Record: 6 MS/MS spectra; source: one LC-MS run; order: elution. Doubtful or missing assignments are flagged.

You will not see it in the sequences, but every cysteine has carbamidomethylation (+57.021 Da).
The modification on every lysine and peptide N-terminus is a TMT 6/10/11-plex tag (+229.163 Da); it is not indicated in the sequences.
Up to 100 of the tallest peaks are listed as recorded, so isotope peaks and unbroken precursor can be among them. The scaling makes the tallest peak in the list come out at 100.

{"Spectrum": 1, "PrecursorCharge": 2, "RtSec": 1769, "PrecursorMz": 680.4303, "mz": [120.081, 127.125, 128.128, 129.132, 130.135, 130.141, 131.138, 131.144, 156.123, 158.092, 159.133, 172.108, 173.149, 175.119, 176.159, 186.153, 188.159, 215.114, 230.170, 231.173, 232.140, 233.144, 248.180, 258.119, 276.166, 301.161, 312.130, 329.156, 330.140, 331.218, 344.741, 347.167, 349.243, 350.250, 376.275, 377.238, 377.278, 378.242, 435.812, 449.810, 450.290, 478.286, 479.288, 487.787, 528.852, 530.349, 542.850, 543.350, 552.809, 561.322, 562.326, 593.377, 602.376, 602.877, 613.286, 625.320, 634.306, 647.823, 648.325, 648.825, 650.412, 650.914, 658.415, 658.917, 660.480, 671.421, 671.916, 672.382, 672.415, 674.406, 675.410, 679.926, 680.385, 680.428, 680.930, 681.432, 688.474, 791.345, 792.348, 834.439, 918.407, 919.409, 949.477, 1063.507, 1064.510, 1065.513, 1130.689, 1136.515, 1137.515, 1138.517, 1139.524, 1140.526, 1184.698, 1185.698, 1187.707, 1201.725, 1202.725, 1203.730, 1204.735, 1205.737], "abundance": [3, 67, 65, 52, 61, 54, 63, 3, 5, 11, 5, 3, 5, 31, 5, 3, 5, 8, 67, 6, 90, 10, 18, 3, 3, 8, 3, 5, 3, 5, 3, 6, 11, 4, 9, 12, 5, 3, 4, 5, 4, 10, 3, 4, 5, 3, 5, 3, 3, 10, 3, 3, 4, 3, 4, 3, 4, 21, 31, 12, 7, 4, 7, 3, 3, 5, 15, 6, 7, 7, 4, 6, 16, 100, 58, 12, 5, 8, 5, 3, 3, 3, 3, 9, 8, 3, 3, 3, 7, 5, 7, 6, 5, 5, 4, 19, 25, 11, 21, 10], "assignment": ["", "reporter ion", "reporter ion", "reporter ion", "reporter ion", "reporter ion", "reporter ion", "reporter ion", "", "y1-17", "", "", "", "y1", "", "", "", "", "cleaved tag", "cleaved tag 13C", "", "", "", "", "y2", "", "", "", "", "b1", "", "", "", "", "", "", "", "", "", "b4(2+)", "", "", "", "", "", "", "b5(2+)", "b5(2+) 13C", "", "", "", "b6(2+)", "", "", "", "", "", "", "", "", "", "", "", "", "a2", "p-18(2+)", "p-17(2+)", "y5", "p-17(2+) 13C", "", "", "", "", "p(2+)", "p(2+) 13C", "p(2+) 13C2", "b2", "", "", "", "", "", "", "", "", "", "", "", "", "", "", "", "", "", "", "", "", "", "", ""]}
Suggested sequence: TKPLWTR
Est. probability: 0.90
Not ruled out: none in contention

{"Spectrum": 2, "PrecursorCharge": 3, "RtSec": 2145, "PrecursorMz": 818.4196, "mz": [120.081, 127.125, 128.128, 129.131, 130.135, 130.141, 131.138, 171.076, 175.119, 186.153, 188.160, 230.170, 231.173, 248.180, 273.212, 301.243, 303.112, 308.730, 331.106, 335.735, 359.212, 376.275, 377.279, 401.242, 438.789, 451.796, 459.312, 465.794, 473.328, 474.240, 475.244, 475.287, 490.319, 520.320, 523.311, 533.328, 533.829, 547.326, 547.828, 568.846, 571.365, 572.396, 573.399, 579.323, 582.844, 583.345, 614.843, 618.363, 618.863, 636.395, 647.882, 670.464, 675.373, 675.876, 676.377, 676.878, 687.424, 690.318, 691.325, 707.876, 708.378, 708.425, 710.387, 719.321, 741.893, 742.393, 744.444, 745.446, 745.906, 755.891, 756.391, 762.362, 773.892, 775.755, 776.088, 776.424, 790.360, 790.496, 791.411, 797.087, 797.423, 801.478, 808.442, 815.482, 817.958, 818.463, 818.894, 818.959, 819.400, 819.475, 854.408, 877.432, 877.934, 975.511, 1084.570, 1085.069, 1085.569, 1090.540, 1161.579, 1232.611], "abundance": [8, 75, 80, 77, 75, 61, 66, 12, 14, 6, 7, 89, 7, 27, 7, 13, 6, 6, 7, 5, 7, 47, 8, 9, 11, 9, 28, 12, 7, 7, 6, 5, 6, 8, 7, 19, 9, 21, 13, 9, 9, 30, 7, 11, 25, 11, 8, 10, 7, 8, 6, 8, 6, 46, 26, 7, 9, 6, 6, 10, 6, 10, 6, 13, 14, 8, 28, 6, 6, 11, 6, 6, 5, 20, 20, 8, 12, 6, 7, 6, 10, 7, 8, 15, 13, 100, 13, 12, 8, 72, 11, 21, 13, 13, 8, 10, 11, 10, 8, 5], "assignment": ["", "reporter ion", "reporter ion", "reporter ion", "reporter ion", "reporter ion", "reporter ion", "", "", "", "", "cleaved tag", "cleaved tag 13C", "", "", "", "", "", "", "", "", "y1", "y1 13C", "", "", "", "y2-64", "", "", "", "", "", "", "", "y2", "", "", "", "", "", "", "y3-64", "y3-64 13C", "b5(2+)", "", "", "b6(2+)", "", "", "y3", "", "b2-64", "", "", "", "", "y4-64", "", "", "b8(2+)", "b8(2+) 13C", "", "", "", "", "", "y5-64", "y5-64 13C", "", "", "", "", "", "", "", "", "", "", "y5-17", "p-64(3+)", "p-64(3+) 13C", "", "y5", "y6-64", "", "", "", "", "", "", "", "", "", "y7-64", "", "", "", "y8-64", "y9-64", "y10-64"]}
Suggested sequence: M[Oxidation]KPYYAADCAGDLM[Oxidation]K
Est. probability: 0.90
Not ruled out: none in contention

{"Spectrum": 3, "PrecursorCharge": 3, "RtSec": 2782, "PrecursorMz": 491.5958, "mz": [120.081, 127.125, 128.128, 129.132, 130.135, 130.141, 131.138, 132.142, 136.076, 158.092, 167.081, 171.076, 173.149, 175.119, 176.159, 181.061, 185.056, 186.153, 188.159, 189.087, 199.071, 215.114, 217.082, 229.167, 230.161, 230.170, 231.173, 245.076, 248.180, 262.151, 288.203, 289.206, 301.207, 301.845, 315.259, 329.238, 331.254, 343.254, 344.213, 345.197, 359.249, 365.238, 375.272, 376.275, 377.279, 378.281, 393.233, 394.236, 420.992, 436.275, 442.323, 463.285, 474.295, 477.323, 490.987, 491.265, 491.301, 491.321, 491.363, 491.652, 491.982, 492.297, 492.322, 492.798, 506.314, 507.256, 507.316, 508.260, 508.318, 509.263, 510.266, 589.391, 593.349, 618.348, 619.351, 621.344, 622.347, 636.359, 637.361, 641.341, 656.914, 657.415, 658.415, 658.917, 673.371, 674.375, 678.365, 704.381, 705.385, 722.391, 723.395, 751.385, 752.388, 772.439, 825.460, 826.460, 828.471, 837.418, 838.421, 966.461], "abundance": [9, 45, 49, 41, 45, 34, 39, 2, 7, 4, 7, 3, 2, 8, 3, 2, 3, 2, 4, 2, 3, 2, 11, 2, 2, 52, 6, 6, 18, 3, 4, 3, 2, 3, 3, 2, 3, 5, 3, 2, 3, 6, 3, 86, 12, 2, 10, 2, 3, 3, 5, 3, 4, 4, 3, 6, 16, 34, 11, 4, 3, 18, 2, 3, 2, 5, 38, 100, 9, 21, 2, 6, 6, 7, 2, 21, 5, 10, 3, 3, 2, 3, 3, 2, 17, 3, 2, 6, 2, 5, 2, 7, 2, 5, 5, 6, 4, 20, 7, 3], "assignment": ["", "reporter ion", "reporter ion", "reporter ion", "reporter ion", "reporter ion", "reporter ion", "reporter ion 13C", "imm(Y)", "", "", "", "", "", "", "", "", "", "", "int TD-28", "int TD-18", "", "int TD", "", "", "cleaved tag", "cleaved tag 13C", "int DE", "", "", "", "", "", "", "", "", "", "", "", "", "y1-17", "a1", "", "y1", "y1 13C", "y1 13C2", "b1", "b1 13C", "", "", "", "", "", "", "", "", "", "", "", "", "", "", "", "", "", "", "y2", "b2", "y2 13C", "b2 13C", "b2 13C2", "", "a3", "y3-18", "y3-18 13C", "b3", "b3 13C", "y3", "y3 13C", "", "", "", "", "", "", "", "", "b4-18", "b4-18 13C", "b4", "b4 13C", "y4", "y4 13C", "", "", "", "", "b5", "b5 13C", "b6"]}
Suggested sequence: YDITDEMK
Est. probability: 0.99
Not ruled out: none in contention

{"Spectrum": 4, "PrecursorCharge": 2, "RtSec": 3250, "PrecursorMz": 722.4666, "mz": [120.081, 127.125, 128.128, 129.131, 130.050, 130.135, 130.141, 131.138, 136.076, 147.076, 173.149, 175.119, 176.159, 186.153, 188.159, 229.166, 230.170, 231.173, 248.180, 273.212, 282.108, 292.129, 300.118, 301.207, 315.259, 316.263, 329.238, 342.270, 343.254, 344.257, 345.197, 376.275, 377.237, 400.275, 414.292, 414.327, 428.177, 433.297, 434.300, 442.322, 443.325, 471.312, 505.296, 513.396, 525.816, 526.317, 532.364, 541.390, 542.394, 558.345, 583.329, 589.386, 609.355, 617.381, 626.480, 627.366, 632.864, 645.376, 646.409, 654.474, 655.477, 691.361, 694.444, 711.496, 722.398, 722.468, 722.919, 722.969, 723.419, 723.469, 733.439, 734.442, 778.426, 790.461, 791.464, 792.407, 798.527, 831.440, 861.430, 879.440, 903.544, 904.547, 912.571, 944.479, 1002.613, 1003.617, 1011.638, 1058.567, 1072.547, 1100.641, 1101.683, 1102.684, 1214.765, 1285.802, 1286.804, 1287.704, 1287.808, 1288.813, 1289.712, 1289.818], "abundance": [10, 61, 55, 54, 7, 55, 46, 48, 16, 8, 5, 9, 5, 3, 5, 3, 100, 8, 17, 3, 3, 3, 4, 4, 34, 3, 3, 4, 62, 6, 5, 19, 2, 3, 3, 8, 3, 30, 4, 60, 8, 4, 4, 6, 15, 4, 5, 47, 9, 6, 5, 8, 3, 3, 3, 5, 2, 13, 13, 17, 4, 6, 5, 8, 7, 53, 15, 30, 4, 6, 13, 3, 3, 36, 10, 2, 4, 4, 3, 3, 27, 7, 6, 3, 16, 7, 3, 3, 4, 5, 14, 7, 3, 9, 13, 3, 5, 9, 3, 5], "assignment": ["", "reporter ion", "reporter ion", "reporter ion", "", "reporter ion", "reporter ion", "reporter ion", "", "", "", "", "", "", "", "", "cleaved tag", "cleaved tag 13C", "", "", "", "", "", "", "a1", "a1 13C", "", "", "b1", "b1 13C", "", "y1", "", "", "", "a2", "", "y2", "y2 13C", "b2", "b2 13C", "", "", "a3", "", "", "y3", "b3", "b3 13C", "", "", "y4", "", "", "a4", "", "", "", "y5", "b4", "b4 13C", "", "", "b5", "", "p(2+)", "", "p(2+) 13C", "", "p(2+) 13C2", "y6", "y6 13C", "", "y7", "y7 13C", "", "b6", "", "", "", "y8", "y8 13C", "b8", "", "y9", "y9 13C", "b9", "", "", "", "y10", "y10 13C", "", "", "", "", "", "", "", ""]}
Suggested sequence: IVVLGSGGVGK
Est. probability: 0.99
Not ruled out: none in contention

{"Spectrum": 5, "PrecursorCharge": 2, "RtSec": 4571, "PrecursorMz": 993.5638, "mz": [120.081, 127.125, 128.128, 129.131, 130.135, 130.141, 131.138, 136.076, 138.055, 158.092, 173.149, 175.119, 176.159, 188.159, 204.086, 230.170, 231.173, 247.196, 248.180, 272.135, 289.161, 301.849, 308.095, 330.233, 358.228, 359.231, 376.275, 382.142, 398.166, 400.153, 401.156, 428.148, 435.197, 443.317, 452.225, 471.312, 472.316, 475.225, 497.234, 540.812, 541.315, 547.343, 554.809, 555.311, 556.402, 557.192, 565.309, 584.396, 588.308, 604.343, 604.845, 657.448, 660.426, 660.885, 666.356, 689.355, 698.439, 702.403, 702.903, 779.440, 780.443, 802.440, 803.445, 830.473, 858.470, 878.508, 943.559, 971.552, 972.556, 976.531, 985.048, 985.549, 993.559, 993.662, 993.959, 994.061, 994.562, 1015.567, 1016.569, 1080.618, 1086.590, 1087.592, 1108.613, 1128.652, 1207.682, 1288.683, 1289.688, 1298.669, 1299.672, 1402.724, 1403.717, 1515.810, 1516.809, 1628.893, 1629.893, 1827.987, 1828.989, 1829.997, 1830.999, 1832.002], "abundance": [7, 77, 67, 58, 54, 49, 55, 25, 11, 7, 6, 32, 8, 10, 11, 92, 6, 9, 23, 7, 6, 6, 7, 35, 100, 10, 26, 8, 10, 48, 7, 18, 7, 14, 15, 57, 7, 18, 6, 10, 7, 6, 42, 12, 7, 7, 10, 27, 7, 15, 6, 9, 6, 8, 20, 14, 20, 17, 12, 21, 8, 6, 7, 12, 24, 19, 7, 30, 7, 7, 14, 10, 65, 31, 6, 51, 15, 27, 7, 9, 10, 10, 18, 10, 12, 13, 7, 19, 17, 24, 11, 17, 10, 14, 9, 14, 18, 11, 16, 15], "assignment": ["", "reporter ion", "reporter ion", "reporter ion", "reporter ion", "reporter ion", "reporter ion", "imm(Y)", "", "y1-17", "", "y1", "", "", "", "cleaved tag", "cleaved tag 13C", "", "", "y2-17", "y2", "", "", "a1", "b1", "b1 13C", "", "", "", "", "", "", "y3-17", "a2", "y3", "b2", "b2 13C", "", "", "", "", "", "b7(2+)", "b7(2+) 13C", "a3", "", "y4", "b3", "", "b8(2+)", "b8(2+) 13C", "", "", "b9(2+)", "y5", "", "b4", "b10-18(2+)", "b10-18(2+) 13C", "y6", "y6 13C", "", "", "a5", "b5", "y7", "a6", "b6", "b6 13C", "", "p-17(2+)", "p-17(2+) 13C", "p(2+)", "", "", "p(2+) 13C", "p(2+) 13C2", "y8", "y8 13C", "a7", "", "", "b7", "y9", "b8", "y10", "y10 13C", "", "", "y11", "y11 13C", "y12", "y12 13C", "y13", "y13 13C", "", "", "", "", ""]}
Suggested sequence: QLLNCLHVITLYNR
Est. probability: 0.50
Not ruled out: QLLNCLHVITIYNR, probability 0.50

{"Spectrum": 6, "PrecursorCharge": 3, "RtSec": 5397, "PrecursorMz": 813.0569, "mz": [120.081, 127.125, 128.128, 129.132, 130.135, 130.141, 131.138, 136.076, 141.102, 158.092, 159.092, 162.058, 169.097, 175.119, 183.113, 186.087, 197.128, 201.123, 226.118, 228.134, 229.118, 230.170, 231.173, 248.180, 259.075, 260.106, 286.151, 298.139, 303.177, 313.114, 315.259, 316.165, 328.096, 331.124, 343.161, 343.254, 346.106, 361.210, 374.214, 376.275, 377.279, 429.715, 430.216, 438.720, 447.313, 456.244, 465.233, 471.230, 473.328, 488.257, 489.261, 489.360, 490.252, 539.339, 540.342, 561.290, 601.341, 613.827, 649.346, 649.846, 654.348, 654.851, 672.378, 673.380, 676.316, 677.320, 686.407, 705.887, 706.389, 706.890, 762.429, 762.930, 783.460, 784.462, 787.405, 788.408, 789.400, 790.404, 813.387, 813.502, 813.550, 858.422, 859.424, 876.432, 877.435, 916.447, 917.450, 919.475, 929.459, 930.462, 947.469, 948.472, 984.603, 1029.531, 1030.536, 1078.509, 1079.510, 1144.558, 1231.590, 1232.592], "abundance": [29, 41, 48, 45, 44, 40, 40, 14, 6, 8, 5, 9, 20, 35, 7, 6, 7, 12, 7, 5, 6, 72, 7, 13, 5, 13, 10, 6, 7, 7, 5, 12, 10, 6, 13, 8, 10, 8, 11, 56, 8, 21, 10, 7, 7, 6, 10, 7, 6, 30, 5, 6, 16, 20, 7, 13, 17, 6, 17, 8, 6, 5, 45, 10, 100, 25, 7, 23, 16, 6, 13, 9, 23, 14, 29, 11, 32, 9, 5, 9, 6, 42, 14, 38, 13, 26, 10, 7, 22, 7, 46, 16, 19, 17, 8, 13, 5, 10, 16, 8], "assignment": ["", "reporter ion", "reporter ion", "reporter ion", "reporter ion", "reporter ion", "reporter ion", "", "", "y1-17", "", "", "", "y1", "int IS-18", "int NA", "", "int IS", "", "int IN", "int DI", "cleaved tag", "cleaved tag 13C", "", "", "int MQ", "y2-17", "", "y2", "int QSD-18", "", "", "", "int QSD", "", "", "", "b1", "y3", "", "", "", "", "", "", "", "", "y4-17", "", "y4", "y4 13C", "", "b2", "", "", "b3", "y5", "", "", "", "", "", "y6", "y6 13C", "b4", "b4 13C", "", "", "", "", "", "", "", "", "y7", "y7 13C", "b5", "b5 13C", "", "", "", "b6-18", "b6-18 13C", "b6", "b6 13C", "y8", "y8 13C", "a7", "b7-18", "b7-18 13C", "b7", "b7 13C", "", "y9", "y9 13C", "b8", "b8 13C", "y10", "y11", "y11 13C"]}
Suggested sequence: MEADISAMQSDLEDAINAQR
Est. probability: 0.99
Not ruled out: none in contention

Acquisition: The origin of the sample is Haliotis discus hannai. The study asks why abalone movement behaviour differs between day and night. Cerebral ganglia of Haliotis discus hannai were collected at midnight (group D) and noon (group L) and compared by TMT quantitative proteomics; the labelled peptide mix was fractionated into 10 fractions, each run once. Conditions of this sample: run type: fraction series; material: cerebral ganglion; time of day: 00:00 (group D) and 12:00 (group L) mixed in TMT set. The enzyme used for digestion was trypsin. The instrument was LTQ FT, and the fragmentation method was HCD.